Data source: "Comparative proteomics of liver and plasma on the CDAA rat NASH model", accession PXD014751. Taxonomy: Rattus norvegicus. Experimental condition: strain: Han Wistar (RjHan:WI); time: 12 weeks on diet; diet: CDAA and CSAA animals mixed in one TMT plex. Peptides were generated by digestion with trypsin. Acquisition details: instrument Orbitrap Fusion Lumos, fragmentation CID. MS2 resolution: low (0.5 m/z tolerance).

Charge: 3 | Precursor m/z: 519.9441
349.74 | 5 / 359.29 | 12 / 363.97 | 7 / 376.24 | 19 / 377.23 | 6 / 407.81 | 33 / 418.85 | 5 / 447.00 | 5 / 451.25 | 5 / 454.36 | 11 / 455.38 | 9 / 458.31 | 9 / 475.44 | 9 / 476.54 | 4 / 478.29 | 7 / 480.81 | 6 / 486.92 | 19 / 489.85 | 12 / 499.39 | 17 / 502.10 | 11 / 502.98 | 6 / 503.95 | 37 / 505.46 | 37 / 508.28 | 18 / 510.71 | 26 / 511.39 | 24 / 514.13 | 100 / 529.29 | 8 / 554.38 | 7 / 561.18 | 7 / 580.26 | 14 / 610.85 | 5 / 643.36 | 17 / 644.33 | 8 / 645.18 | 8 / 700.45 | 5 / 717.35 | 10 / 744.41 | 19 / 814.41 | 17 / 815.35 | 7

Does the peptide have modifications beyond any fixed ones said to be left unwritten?
Yes (a TMT 6/10/11-plex tag on the N-terminus).

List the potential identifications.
{"(+229.16)-DIANTPHELYR": "secure, 99%"}

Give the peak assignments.
359.29 is y5 2+, 407.81 is y6 2+, 451.25 is y3, 458.31 is b2 or y7 2+, 480.81 is b7-H2O 2+, 489.85 is b7 2+, 511.39 is b3-H2O, 514.13 is prec-H2O 3+, 529.29 is b3, 554.38 is b8 2+, 580.26 is y4, 610.85 is b9 2+, 643.36 is b4, 644.33 is b4 13C, 717.35 is y5, 744.41 is b5, 814.41 is y6, 815.35 is y6 13C

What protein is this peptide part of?
Collagen alpha-2(VI) chain (Col6a2, A6JKC0), residues 211 to 221.

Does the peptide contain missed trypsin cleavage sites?
Missed cleavages: none.